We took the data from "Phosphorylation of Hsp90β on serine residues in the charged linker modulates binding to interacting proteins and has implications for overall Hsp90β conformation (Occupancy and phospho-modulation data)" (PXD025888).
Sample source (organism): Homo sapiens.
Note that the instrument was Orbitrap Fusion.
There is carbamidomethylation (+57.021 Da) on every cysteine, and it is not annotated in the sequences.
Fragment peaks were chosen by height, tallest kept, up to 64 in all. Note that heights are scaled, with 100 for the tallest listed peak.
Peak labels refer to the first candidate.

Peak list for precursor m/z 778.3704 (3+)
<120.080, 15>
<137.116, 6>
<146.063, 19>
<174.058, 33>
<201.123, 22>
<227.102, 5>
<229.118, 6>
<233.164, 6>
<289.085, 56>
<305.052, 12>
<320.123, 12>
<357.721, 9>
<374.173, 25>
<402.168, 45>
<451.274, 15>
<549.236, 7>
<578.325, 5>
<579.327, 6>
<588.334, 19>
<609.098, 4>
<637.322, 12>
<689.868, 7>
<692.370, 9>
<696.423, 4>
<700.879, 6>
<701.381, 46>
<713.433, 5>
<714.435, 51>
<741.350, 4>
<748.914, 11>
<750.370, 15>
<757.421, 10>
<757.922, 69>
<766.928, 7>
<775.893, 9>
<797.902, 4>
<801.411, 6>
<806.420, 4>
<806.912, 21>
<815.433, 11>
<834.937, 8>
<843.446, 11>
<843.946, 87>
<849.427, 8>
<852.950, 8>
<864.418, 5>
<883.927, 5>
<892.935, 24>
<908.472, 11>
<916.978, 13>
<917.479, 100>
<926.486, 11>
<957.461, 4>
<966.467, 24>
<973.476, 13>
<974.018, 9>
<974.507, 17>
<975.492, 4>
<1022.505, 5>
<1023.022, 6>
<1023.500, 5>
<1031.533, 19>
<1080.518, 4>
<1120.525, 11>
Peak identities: {"451.274": "y5", "714.435": "y7 +PR[Label:13C(6)15N(4)]", "357.721": "y7++", "637.322": "y11++", "750.370": "y13++ +PE", "806.912": "y14++ +L", "864.418": "y15++ +D", "892.935": "y16++ +G", "966.467": "y17++ +F", "1080.518": "y19++ +DL", "174.058": "b1 +[Acetyl]-M", "289.085": "b2 +D", "402.168": "b3 +L", "549.236": "b4 +F", "137.116": "y1-H2O", "588.334": "y11-H3PO4++", "701.381": "y13-H3PO4++", "757.922": "y14-H3PO4++", "797.902": "y14-H2O++", "815.433": "y15-H3PO4++", "843.946": "y16-H3PO4++", "883.927": "y16-H2O++", "917.479": "y17-H3PO4++", "957.461": "y17-H2O++", "974.018": "y18-H3PO4++", "1031.533": "y19-H3PO4++", "146.063": "a1", "374.173": "a3", "201.123": "int. DL-CO", "227.102": "int. PE", "229.118": "int. DL", "320.123": "int. FGD", "120.080": "imm F", "974.507": "y18-H3PO4++ isotope"}
Best hit: [Acetyl]-MDLFGDLPEPER[Label:13C(6)15N(4)]S[Phospho]PR[Label:13C(6)15N(4)]PAAGK[Label:13C(6)15N(2)] (secure)
Modified residues: acetylation on the N-terminus, a heavy SILAC label on R12, phosphorylation on S13, a heavy SILAC label on R15 and a heavy SILAC label on K20
Elemental formula: C79[13C]18H154N17[15N]10O34PS
Calculated mass: 2332.0917 Da
Mass error: -1.0 ppm
Matched intensity: 78%
Cleavages seen: 10 of 19
Species: Homo sapiens
Residues the ladder does not order: P8-E9, P10-S13, P14-R15, P16-K20